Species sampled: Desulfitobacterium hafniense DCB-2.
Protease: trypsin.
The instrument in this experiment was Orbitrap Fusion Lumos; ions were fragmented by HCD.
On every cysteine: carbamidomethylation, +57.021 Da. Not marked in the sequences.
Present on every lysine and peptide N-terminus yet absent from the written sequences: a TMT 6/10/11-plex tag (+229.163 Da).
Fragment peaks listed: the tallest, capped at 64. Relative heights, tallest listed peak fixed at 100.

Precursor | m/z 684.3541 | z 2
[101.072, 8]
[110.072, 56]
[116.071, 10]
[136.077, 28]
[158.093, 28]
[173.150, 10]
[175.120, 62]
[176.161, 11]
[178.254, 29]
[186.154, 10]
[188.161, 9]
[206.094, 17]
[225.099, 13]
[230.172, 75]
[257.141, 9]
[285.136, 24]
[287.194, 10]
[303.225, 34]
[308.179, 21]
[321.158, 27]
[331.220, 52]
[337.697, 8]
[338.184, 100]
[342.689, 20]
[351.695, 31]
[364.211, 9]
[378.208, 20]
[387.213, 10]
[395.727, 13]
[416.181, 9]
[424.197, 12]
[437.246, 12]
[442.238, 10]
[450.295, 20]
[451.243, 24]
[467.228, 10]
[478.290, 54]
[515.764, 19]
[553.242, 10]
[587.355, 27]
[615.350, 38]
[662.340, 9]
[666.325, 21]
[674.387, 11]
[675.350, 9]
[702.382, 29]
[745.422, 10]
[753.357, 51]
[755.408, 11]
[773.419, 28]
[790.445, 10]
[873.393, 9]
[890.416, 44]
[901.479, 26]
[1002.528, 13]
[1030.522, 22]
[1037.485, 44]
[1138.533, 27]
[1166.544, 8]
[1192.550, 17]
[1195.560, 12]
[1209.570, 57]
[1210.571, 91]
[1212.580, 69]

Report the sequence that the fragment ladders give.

Precursor: m/z 684.3541; charge: 2+; neutral mass: 1366.694 Da.

Here is the y series, read from the C-terminus and starting from water plus a proton (19.018):
y1 175.120: +156.102 = R
y2 338.184: +163.064 = Y
y3 467.228: +129.044 = E
y5 666.325: +199.097 = a gap (could be A + Q, in either order)
y6 753.357: +87.032 = S
y7 890.416: +137.059 = H
y8 1037.485: +147.069 = F
Subtract the last y ion from the whole peptide (MH+): 330.22 = T with the terminal +229.16

Starting from a proton (1.007), the b series reads from the N-terminus:
b1 331.220: +330.213 = T with the terminal +229.16
b2 478.290: +147.070 = F
b3 615.350: +137.060 = H
b4 702.382: +87.032 = S
b5 773.419: +71.037 = A
b6 901.479: +128.060 = Q
b7 1030.522: +129.043 = E
Last b ion to whole peptide (MH+, less water): 319.17 = a gap (could be R + Y, in either order)

Sequence matched: TFHSAQEYR (theoretical mass 1366.683 Da).

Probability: 99%
Annotation:
- 101.07: Q immonium
- 110.07: H immonium
- 136.08: Y immonium
- 158.09: y1-NH3
- 175.12: y1
- 225.10: internal HS
- 230.17: tag ion
- 257.14: internal FH-CO
- 285.14: internal FH
- 303.23: a1
- 321.16: y2-NH3
- 331.22: b1
- 338.18: y2
- 342.69: b4-H2O++
- 351.70: b4++
- 378.21: b5-H2O++
- 387.21: b5++
- 416.18: internal SAQE
- 424.20: internal HSAQ
- 442.24: b6-H2O++
- 450.30: a2
- 451.24: b6++
- 467.23: y3
- 478.29: b2
- 515.76: b7++
- 587.36: a3
- 615.35: b3
- 666.33: y5
- 674.39: a4
- 675.35: precursor-H2O++
- 702.38: b4
- 745.42: a5
- 753.36: y6
- 755.41: b5-H2O
- 773.42: b5
- 873.39: y7-NH3
- 890.42: y7
- 901.48: b6
- 1002.53: a7
- 1030.52: b7
- 1037.49: y8